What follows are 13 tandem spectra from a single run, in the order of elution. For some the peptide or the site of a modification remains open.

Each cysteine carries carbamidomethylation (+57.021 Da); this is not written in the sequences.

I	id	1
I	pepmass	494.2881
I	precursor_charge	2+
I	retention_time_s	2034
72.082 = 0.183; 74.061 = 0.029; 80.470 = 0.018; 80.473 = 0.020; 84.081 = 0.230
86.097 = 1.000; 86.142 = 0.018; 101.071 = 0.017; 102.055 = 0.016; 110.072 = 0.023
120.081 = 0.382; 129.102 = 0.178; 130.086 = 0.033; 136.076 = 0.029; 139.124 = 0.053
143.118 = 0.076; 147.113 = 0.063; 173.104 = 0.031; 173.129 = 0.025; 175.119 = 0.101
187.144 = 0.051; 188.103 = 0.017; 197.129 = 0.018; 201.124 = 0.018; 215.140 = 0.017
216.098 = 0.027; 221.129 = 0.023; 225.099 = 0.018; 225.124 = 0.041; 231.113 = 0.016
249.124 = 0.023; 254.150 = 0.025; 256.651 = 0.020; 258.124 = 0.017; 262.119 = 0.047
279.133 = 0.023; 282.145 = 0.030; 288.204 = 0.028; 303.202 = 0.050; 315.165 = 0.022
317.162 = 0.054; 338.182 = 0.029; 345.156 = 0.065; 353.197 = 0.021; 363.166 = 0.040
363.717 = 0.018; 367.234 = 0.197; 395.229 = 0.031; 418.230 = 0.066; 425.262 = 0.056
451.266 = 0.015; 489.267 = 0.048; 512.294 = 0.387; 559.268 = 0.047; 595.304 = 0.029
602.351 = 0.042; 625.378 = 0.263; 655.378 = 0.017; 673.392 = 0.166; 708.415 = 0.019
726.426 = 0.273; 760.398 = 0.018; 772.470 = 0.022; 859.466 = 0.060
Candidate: KWALAN(+0.98)GVK (confidence 95%)
Mods: deamidation on N6; Calculated monoisotopic mass: 986.5549 Da; Precursor error: +6.8 ppm; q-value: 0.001
Peak assignments: 72.08 = immonium V, 84.08 = immonium K-NH3, 86.10 = immonium L/I, 129.10 = y1-H2O, 130.09 = y1-NH3, 147.11 = y1, 303.20 = y3, 418.23 = y4, 489.27 = y5, 602.35 = y6, 673.39 = y7, 859.47 = y8

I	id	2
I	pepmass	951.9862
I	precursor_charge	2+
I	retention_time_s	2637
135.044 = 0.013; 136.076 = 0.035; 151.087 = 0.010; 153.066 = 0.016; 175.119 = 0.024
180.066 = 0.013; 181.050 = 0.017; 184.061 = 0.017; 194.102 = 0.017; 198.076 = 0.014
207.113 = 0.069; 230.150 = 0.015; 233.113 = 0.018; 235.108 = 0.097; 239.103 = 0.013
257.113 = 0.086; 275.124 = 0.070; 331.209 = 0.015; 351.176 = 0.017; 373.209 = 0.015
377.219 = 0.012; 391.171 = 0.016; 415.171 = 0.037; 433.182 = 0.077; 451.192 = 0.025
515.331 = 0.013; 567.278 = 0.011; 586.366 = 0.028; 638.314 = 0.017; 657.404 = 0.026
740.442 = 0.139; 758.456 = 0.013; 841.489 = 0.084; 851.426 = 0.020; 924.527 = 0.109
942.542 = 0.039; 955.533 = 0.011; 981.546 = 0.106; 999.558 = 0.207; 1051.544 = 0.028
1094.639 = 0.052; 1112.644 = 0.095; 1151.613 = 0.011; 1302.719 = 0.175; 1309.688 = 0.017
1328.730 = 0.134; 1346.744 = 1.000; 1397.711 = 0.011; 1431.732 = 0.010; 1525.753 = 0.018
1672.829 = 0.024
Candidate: TKFESGTVTVNVASEGFK isolated at M+2 (confidence 85%)
Mods: none; Calculated monoisotopic mass: 1899.9578 Da; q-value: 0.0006
Peak assignments: 230.15 = b2, 377.22 = b3, 567.28 = y5, 638.31 = y6, 851.43 = y8, 1051.54 = y10

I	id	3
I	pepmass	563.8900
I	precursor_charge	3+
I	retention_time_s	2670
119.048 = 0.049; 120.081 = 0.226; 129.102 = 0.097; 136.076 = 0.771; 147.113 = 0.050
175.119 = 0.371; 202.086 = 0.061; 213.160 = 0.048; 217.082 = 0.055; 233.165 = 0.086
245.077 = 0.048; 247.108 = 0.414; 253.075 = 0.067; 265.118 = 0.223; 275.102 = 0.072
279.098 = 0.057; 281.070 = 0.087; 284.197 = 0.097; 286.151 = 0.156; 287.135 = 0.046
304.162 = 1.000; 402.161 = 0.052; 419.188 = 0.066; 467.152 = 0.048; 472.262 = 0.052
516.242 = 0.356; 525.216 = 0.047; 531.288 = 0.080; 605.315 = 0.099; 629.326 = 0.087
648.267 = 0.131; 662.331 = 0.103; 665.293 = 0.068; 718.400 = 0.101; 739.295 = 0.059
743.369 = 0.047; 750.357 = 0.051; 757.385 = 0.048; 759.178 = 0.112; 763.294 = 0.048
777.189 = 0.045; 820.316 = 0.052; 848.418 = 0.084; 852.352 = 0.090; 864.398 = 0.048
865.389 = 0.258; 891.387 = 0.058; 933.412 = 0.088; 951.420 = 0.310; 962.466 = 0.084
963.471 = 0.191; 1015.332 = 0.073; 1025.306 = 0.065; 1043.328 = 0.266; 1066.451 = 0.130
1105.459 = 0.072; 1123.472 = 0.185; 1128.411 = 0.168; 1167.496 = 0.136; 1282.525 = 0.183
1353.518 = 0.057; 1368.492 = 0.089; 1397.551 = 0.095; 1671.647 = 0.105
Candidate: EYDDTDVANLPDER plus a calcium ion in place of two protons (+37.947 Da), site not determined (confidence 90%)
Peak assignments: 136.08 = immonium Y, 175.12 = y1, 217.08 = int(DT), 245.08 = int(DE), 265.12 = a2, 275.10 = b2-H2O, 279.10 = int(YD), 286.15 = y2-H2O, 287.14 = y2-NH3, 304.16 = y2, 402.16 = y3-NH3, 419.19 = y3, 516.24 = y4, 525.22 = y9-NH3++, 629.33 = y5, 743.37 = y6, 759.18 = b6-H2O, 777.19 = b6, 1043.33 = b9-H2O, 1066.45 = y9, 1167.50 = y10, 1282.53 = y11, 1368.49 = b12-H2O, 1397.55 = y12

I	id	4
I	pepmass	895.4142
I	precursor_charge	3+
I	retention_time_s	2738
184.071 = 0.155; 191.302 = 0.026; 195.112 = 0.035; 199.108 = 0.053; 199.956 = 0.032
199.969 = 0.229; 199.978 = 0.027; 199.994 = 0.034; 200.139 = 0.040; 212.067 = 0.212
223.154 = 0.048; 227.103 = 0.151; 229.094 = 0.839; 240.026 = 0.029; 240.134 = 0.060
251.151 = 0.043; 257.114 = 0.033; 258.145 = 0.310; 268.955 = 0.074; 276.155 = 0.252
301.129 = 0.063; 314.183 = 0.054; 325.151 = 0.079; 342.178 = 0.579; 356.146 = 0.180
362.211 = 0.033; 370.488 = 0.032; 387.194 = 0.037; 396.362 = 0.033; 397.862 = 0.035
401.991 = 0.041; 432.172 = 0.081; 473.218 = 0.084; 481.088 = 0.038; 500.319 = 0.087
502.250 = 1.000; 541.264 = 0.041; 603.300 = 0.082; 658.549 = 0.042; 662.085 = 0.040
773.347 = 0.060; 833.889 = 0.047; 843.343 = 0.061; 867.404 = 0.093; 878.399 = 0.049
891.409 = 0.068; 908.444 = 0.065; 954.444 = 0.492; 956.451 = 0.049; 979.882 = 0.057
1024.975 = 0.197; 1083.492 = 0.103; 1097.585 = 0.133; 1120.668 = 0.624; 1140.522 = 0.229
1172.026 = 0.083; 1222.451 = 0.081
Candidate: NNIMYHIDKYN(+0.98)HWSTYTPEEK (confidence 85%)
Mods: deamidation on N11; Calculated monoisotopic mass: 2683.2013 Da; Precursor error: +7.2 ppm
Peak assignments: 199.11 = int(TP), 212.07 = b2-NH3, 223.15 = int(HI-CO), 227.10 = int(PE), 229.09 = b2, 251.15 = int(HI), 258.15 = y2-H2O, 276.16 = y2, 301.13 = int(YH), 314.18 = a3, 325.15 = b3-NH3, 342.18 = b3, 356.15 = int(PEE), 387.19 = y3-H2O, 432.17 = int(MYH), 473.22 = b4, 502.25 = y4, 603.30 = y5, 773.35 = b6, 867.40 = y7, 954.44 = y8, 956.45 = y15++, 1024.98 = y16++, 1140.52 = y9, 1172.03 = y18++

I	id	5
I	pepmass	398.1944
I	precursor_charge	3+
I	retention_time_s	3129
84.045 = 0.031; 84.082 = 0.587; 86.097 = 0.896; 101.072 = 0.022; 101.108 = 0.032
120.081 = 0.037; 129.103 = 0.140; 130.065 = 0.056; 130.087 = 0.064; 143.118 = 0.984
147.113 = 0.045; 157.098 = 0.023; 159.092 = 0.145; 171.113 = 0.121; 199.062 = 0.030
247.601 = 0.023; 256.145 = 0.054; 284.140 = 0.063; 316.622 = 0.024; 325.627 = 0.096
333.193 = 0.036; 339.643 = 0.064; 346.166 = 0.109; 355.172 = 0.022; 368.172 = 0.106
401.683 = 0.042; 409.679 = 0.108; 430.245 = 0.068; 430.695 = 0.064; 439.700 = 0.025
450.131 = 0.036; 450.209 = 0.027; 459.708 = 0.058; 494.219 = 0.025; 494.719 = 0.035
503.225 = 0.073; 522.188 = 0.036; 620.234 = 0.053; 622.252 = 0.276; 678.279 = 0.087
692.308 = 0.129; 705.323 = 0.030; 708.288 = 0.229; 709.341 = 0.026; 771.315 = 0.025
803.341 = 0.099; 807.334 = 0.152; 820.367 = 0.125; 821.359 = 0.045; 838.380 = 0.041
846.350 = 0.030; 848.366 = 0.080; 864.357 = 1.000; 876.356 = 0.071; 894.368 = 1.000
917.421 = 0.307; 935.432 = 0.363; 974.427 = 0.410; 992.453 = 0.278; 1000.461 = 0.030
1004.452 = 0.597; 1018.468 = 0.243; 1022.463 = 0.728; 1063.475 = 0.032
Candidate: GLSPEQLPWK plus a calcium ion in place of two protons (+37.947 Da), site not determined (confidence 90%)
Peak assignments: 84.05 = immonium Q-NH3, 84.08 = immonium K-NH3, 86.10 = immonium L/I, 101.07 = immonium Q, 101.11 = immonium K, 129.10 = y1-H2O, 130.09 = y1-NH3, 143.12 = a2, 147.11 = y1, 159.09 = immonium W, 171.11 = b2, 256.15 = int(PW-CO), 284.14 = int(PW), 333.19 = y2, 430.25 = y3, 459.71 = y7-NH3++, 503.23 = y8-NH3++, 522.19 = b5, 820.37 = y6-H2O, 821.36 = y6-NH3, 838.38 = y6, 917.42 = y7-H2O, 935.43 = y7, 1004.45 = y8-H2O, 1022.46 = y8

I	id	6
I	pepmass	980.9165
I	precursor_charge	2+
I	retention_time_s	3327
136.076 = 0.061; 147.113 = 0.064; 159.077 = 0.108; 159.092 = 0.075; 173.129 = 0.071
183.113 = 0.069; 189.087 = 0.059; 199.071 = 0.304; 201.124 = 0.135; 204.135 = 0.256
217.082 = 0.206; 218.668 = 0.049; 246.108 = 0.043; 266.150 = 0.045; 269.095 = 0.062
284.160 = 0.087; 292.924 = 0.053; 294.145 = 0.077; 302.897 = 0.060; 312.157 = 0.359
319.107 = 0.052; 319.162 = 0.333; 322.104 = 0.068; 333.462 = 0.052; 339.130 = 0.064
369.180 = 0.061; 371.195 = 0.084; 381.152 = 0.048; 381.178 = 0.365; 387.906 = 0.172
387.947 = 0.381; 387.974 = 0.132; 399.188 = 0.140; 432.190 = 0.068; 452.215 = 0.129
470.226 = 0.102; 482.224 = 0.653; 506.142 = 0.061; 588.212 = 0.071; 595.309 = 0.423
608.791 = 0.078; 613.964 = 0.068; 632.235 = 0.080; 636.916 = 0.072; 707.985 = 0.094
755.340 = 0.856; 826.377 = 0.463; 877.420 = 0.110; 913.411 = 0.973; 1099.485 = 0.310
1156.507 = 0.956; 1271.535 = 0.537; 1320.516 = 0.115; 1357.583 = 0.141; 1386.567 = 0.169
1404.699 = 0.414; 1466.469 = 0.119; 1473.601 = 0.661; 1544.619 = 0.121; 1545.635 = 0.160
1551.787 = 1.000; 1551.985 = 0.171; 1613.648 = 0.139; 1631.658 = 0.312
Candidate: ESISASDN(+0.98)GWSACLYDGK (confidence 99%)
Mods: deamidation on N8; Calculated monoisotopic mass: 1959.8156 Da; Precursor error: +1.4 ppm; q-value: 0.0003
Peak assignments: 136.08 = immonium Y, 147.11 = y1, 159.08 = int(SA), 159.09 = immonium W, 173.13 = int(SI-CO), 183.11 = int(SI-H2O), 189.09 = a2, 199.07 = b2-H2O, 201.12 = int(SI), 204.14 = y2, 217.08 = b2, 246.11 = int(SAS), 312.16 = b3-H2O, 319.11 = int(SAC), 319.16 = y3, 399.19 = b4-H2O, 432.19 = int(SACL), 470.23 = b5-H2O, 482.22 = y4, 595.31 = y5, 755.34 = y6, 826.38 = y7, 913.41 = y8, 1099.49 = y9, 1156.51 = y10, 1271.54 = y11, 1386.57 = y12, 1473.60 = y13, 1544.62 = y14, 1545.64 = y14 M+1, 1613.65 = y15-H2O, 1631.66 = y15

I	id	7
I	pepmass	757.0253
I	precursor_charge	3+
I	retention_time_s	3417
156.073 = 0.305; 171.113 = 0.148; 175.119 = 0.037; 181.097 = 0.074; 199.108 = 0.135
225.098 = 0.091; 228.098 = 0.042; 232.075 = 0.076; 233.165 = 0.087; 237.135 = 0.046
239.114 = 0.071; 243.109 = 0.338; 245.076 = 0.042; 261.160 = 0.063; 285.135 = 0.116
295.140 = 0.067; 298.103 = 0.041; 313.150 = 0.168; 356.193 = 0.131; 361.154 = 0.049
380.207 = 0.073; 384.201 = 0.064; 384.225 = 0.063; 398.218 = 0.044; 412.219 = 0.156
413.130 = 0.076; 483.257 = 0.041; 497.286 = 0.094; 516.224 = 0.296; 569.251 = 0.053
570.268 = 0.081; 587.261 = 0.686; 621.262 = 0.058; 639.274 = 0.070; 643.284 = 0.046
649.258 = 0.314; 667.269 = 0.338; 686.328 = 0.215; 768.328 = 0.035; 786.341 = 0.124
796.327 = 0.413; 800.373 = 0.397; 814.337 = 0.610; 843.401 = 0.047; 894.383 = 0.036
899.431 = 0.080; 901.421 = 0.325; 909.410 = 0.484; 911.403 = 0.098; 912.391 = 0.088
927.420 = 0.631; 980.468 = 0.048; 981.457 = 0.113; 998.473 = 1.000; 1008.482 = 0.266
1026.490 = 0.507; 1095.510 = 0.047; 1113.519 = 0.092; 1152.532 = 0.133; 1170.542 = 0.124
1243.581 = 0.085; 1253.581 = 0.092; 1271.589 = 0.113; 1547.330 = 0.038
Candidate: EDADVHFLVSGTPTNVACLSH (confidence 99%)
Mods: only the fixed ones; Calculated monoisotopic mass: 2268.0481 Da; Precursor error: +2.6 ppm; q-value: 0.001; Termini: one end was not made by the enzyme
Peak assignments: 171.11 = int(VA), 181.10 = int(TP-H2O), 199.11 = int(TP), 225.10 = y2-H2O, 232.08 = int(AC), 233.17 = int(FL-CO), 237.14 = int(VH), 243.11 = y2, 245.08 = b2, 261.16 = int(FL), 285.14 = int(HF), 295.14 = int(PTN-H2O), 298.10 = b3-H2O, 313.15 = int(PTN), 356.19 = y3, 361.15 = int(CLS), 384.20 = int(VHF), 398.22 = int(HFL), 412.22 = int(PTNV), 413.13 = b4-H2O, 483.26 = int(PTNVA), 497.29 = int(VHFL), 516.22 = y4, 569.25 = y5-H2O, 587.26 = y5, 639.27 = a6, 643.28 = int(PTNVAC), 649.26 = b6-H2O, 667.27 = b6, 686.33 = y6, 786.34 = a7, 796.33 = b7-H2O, 800.37 = y7, 814.34 = b7, 899.43 = a8, 901.42 = y8, 909.41 = b8-H2O, 927.42 = b8, 980.47 = y9-H2O, 998.47 = y9, 1008.48 = b9-H2O, 1026.49 = b9, 1095.51 = b10-H2O, 1113.52 = b10, 1152.53 = b11-H2O, 1170.54 = b11, 1243.58 = y12, 1253.58 = b12-H2O, 1271.59 = b12

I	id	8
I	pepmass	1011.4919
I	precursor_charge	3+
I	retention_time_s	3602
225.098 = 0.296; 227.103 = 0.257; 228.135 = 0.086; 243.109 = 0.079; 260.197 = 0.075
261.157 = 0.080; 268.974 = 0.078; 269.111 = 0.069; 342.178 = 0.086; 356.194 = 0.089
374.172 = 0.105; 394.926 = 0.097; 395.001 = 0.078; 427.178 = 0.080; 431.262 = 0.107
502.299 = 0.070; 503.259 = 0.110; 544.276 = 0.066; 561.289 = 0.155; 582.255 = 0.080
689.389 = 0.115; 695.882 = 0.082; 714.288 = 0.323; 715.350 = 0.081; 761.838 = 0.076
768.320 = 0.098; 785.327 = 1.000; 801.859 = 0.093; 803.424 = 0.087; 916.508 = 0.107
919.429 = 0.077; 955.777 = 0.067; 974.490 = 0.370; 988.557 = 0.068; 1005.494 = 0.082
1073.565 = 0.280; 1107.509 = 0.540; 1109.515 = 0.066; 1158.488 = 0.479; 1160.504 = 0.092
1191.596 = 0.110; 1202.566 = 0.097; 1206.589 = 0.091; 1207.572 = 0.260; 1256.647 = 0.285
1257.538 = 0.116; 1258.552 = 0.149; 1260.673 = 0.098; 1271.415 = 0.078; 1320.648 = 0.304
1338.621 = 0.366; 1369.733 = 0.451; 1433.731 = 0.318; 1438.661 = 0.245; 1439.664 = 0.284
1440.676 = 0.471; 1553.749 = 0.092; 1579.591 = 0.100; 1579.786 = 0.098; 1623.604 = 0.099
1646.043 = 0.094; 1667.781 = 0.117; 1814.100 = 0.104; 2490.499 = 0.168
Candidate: HSAMTADAPEFVQNVLGEM(+15.99)ALNKGDELK isolated at M+1 (confidence 90%)
Mods: oxidation on M19; Calculated monoisotopic mass: 3030.4427 Da; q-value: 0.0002
Peak assignments: 225.10 = b2, 260.20 = y2, 342.18 = int(VQN), 374.17 = int(PEF), 427.18 = b4, 561.29 = y5, 689.39 = y6, 714.29 = b7, 785.33 = b8, 803.42 = y7, 916.51 = y8, 1158.49 = b11, 1256.65 = y12-CH4SO, 1320.65 = y12, 1369.73 = y13-CH4SO, 1433.73 = y13

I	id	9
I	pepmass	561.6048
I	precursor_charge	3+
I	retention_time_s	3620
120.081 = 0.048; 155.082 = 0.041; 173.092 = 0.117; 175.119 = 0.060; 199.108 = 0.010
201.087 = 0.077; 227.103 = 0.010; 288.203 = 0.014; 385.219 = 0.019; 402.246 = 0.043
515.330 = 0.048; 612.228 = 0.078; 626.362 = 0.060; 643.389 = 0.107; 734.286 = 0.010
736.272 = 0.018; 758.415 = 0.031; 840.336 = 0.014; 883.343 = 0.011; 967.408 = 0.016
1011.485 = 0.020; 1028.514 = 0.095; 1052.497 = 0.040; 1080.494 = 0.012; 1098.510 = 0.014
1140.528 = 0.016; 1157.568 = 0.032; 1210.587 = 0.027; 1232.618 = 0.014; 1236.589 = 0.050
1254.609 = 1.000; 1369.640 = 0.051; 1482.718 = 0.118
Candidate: AEIDPETFDQLNIR with a sodium ion in place of a proton (+21.982 Da) (unlocalised) (confidence 90%)
Peak assignments: 120.08 = immonium F, 173.09 = a2, 175.12 = y1, 201.09 = b2, 288.20 = y2, 385.22 = y3-NH3, 402.25 = y3, 515.33 = y4, 612.23 = int(PE(+21.98)TFD), 626.36 = y5-NH3, 643.39 = y5, 758.42 = y6, 1140.53 = y9-NH3, 1236.59 = y10-H2O, 1254.61 = y10, 1369.64 = y11, 1482.72 = y12

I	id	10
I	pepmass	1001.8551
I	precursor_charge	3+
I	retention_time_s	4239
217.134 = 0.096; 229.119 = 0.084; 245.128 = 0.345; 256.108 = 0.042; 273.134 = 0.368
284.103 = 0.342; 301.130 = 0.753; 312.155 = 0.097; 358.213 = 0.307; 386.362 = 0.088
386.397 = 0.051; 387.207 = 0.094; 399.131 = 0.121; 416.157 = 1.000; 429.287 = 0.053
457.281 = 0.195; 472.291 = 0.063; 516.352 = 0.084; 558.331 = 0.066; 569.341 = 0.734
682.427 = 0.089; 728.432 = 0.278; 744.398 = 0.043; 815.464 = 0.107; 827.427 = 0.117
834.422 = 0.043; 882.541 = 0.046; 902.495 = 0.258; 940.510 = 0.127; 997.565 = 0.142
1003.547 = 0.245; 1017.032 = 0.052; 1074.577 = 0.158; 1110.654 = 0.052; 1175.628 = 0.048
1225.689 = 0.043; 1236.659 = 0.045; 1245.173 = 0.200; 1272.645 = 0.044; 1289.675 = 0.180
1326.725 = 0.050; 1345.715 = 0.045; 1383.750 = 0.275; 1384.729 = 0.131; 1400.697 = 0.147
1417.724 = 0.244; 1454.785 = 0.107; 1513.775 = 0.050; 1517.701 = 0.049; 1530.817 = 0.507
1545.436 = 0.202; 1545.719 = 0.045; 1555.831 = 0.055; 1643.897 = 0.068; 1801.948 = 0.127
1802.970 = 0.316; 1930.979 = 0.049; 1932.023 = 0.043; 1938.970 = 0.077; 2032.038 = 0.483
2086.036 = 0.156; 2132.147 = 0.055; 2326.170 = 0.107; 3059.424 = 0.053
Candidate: NWDVPFIVTEGTIIQNTATSSPDQIKK isolated at M+1 (confidence 99%)
Mods: none; Calculated monoisotopic mass: 3001.5397 Da; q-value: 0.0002
Peak assignments: 217.13 = int(PF-CO), 245.13 = int(PF), 273.13 = a2, 284.10 = b2-NH3, 301.13 = b2, 312.16 = int(DVP), 358.21 = int(PFI), 399.13 = b3-NH3, 416.16 = b3, 457.28 = int(VPFI), 516.35 = y4, 558.33 = int(PFIVT), 728.43 = y6, 815.46 = y7, 902.50 = y8, 1003.55 = y9, 1074.58 = y10, 1175.63 = y11, 1272.65 = y12-NH3, 1289.68 = y12, 1400.70 = y13-NH3, 1417.72 = y13, 1513.78 = y14-NH3, 1530.82 = y14, 1643.90 = y15, 1801.95 = y17, 2032.04 = y19

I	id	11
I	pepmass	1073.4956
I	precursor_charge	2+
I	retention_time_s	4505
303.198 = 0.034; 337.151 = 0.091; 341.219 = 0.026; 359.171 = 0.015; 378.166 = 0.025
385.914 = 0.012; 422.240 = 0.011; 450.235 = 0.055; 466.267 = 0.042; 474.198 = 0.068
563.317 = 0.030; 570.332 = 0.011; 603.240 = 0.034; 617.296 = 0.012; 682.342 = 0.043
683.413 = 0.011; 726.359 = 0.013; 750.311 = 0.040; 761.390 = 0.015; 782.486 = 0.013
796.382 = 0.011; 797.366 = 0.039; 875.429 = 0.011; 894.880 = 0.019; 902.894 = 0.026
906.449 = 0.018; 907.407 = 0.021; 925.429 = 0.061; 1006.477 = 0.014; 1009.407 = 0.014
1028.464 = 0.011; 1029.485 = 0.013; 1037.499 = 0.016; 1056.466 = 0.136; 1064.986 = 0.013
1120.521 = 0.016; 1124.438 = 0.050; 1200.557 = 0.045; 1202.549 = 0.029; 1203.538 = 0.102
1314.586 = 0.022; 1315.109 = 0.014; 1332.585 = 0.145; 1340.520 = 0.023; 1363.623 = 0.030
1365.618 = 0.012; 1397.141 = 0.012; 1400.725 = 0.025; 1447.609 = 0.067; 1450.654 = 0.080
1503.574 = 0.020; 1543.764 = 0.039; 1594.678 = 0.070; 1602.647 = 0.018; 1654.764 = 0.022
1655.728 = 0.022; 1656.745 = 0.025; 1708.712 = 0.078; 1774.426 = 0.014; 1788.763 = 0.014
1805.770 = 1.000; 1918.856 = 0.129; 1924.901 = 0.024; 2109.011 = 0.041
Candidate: INIPNFDEFMQN(+0.98)SEYVGK (confidence 80%); alternatively INIPNFDEFMQ(+0.98)NSEYVGK (confidence 15%)
The doubt is over which residue is modified.
Peak assignments (best match): 341.22 = b3, 359.17 = int(PNF), 466.27 = y4, 474.20 = int(PNFD), 603.24 = int(PNFDE), 682.34 = y6, 750.31 = int(PNFDEF), 797.37 = y7, 894.88 = y15-NH3++, 925.43 = y8, 1056.47 = y9, 1064.99 = precursor-NH3++, 1203.54 = y10, 1332.59 = y11, 1447.61 = y12, 1594.68 = y13, 1708.71 = y14, 1805.77 = y15, 1918.86 = y16

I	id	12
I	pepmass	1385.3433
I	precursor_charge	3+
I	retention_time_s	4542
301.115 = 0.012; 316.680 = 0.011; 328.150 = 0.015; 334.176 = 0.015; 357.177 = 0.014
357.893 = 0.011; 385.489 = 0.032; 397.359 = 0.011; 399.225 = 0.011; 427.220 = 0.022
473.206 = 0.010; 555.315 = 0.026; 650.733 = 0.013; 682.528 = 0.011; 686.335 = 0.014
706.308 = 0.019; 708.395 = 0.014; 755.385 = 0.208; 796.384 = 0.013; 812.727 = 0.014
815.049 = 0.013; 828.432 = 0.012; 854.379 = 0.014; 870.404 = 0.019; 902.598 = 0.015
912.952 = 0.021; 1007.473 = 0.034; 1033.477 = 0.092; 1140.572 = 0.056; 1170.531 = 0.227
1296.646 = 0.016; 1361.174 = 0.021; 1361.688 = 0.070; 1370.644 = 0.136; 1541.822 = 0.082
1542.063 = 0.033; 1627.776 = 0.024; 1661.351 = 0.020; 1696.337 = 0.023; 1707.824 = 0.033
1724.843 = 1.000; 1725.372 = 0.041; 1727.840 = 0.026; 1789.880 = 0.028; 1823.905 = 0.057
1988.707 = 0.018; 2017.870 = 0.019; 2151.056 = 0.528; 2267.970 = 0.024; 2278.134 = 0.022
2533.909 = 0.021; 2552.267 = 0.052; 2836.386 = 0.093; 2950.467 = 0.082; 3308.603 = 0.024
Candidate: GYIDQEGAEQIIDAVSN(+0.98)AKPTEVPGTVSIHYDQTGFFR (confidence 35%); alternatively GYIDQEGAEQIIDAVSNAKPTEVPGTVSIHYDQTGFFR isolated at M+1 (confidence 10%)
Deamidation and a 13C precursor both add about 1 Da.
Peak assignments (best match): 328.15 = int(PTE), 334.18 = b3, 357.18 = int(IDQ), 399.23 = int(IDAV), 427.22 = int(PTEV), 555.32 = int(PGTVSI), 706.31 = b6, 755.39 = y6, 870.40 = y7, 1033.48 = y8, 1170.53 = y9, 1361.69 = y25++, 1370.64 = y11, 1627.78 = y14, 1696.34 = y31++, 1707.82 = y15-NH3, 1724.84 = y15, 1823.91 = y16, 2151.06 = y19, 2552.27 = y23, 2950.47 = y27

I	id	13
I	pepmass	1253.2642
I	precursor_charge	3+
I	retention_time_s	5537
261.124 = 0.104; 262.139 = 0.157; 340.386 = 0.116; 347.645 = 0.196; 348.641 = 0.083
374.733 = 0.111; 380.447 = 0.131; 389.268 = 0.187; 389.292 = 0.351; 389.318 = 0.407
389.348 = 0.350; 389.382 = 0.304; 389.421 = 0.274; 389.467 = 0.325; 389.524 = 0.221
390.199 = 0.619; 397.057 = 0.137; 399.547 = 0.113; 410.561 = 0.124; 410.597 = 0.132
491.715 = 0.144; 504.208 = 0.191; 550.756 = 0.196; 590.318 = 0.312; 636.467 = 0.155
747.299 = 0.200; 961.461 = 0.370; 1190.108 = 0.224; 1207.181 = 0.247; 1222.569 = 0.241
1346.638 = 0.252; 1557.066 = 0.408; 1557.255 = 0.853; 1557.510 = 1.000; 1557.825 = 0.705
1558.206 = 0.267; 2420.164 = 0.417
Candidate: IKSEPSFGDPYVMVITALDDEDIEEEMLSIGADK isolated at M+1 (confidence 60%)
Peak assignments: 262.14 = y2, 390.20 = y4, 590.32 = y6, 961.46 = b9, 1558.21 = y28++

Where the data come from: Digested with trypsin. Source instrument: Q Exactive.